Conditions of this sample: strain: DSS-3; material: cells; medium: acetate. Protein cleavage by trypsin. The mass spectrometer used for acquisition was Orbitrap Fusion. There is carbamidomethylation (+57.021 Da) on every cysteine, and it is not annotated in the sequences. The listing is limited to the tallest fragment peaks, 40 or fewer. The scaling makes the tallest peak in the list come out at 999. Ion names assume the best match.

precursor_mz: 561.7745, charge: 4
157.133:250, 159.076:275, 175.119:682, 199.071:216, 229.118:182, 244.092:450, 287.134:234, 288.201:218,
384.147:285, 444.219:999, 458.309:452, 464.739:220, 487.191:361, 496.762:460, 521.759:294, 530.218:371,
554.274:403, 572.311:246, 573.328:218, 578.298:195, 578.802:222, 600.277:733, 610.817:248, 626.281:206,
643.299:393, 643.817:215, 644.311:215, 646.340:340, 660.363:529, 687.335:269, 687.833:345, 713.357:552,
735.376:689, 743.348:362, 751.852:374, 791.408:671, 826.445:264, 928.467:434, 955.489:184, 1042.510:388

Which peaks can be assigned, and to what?
y1+ +R = 175.119 | y4+ +ALV = 458.309 | y5+ +D = 573.328 | y6+ +S = 660.363 | y7+ +M = 791.408 | y8+ +H = 928.467 | y8++ = 464.739 | y9+ +N = 1042.510 | y9++ = 521.759 | y10++ +L = 578.298 | y11++ +M = 643.817 | y12++ +S = 687.335 | y13++ +E = 751.852 | b2+ +NE = 244.092 | b5+ +SAQ = 530.218 | b6+ +L = 643.299 | y13-NH3++ = 743.348 | b4-H2O+ = 384.147 | b6-NH3+ = 626.281 | internal SA = 159.076 | internal VE = 229.118 | internal SAQ = 287.134 | y10++ iso1 = 578.802 | y12++ iso1 = 687.833

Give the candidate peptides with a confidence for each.
NESAQLVESMLNHMSDALVR - high
Probably mixed in: DAYHLILEAIDSGIYKPGDR/4 at m/z 562.29, with y4+ = 444.219 | b4+ = 487.191 | y5+ = 572.311 | b5+ = 600.277 | b6+ = 713.357 | y6+ = 735.376 | b7+ = 826.445 | b8+ = 955.489